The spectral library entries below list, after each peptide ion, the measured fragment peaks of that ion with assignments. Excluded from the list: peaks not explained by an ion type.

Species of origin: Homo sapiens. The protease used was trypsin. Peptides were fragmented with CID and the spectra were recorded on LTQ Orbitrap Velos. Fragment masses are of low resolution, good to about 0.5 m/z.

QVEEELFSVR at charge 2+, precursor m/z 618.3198
357.3 (4) b3,
361.3 (16) y3,
468.3 (5) b4-18,
486.4 (8) b4,
487.3 (3) b4 13C,
508.4 (13) y4,
598.3 (5) b5-17,
609.6 (100) p-18^2,
711.4 (9) b6-17,
750.5 (6) y6,
858.5 (5) b7-17,
875.6 (4) b7,
879.4 (4) y7,
1033.6 (4) a9
Confidence in the match: 99%

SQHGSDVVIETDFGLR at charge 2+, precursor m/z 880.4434
492.4 (24) y4,
493.4 (7) y4 13C,
708.5 (13) y6 or b13^2,
711.4 (14) b7,
712.4 (6) b7 13C,
773.2 (100) y14^2,
810.4 (28) b8,
811.4 (7) b8 13C,
837.5 (28) y7,
838.6 (11) y7 13C,
871.7 (29) p-18^2,
923.5 (10) b9,
950.5 (38) y8,
951.6 (14) y8 13C,
1049.6 (26) y9,
1050.6 (13) y9 13C,
1052.5 (11) b10,
1053.5 (9) b10 13C,
1148.7 (11) y10,
1149.7 (10) y10 13C,
1263.8 (7) y11,
1268.6 (13) b12,
1350.7 (10) y12,
1407.7 (22) y13,
1408.8 (17) y13 13C
Confidence in the match: 99%